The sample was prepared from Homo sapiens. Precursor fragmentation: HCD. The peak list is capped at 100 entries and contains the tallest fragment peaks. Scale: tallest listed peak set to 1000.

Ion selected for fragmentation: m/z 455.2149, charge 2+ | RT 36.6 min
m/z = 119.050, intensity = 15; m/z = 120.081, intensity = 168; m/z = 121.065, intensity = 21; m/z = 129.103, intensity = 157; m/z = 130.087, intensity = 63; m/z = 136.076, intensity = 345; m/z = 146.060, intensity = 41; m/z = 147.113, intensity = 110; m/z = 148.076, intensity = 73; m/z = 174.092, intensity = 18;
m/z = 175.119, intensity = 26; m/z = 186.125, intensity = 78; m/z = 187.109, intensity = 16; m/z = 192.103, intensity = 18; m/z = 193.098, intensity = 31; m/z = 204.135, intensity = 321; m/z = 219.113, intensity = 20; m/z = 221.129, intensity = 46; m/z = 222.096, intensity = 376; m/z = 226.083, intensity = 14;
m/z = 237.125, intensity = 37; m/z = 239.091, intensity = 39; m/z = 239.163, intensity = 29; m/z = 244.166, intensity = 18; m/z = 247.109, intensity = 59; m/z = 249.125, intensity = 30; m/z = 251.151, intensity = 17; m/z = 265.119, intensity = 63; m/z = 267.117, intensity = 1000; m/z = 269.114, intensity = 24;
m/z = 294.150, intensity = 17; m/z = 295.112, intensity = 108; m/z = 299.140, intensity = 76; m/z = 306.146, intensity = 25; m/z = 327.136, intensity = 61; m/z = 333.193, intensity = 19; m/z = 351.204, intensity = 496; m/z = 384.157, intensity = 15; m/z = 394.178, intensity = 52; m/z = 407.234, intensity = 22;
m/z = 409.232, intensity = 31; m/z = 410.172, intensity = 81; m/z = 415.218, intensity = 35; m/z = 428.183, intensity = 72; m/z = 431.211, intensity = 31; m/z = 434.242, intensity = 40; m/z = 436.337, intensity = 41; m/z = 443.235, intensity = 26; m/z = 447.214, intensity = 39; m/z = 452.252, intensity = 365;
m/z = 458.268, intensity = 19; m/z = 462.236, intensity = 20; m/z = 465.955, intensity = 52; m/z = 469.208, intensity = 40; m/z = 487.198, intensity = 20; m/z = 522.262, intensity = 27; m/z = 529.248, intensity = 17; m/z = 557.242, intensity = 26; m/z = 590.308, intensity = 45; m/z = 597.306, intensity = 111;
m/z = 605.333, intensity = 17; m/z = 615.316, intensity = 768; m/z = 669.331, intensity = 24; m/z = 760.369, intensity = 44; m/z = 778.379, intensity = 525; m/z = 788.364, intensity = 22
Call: MYYTFGK
Certainty: 0.99
Matched intensity: 79%
Source protein: Zinc finger protein 354C (ZNF354C, Q86Y25)
Precursor neutral mass: 908.415 Da
Peak annotations: 267.12: a2, 615.32: y5, 778.38: y6, 351.20: y3, 452.25: y4, 136.08: imm(Y), 204.14: y2, 120.08: imm(F), 129.10: y1-H2O, 597.31: y5-H2O, 147.11: y1, 295.11: b2, 410.17: int. YYT-H2O, 186.13: y2-H2O, 299.14: int. YY-CO, 428.18: int. YYT, 130.09: y1-NH3, 265.12: int. YT, 327.14: int. YY, 247.11: int. YT-H2O, 221.13: int. TF-CO, 760.37: y6-H2O, 469.21: int. YTFG, 434.24: y4-H2O, 237.13: int. YT-CO, 249.13: int. TF, 306.15: int. TFG, 333.19: y3-H2O, 187.11: y2-NH3